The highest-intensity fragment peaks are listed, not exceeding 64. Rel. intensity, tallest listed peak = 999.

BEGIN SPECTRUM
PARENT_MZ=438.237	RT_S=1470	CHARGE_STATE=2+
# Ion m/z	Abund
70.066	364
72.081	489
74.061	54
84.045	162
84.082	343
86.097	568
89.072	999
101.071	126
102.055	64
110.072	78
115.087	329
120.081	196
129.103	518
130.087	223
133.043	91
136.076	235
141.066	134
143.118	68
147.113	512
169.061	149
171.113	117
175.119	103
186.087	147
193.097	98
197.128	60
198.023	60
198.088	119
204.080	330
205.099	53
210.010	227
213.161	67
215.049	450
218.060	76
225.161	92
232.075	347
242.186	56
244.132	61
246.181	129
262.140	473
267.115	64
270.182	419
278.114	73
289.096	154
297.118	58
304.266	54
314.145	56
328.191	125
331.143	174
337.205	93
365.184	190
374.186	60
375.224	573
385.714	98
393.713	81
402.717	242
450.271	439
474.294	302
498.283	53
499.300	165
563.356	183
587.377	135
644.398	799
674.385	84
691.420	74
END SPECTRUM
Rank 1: AC[+57.0215]GLVLDK
Posterior probability: 99%
Elemental formula: C37H66N10O12S
Monoisotopic mass: 874.4582 Da
Explained intensity: 51%
Backbone bonds with an ion: 7 of 7
Observed mass: 874.459 Da
Annotated peaks: 72.08 (Imm-V), 84.08 (Imm-K-NH3), 86.10 (Imm-L/I), 129.10 (y1-H2O), 130.09 (y1-NH3), 133.04 (Imm-C(cam)), 147.11 (y1), 204.08 (a2), 232.08 (b2), 244.13 (y2-H2O), 262.14 (y2), 270.18 (int. GLV), 289.10 (b3), 331.14 (int. C[+57.0215]GL), 375.22 (y3), 393.71 (y7-H2O²⁺), 402.72 (y7²⁺), 474.29 (y4), 587.38 (y5), 644.40 (y6)

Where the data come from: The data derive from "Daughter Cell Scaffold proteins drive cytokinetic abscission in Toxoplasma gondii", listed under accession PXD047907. The sample material stems from Toxoplasma gondii GT1. Recorded for this sample: material: tachyzoites. The proteins were cleaved with trypsin. The mass spectrometer used for acquisition was Q Exactive.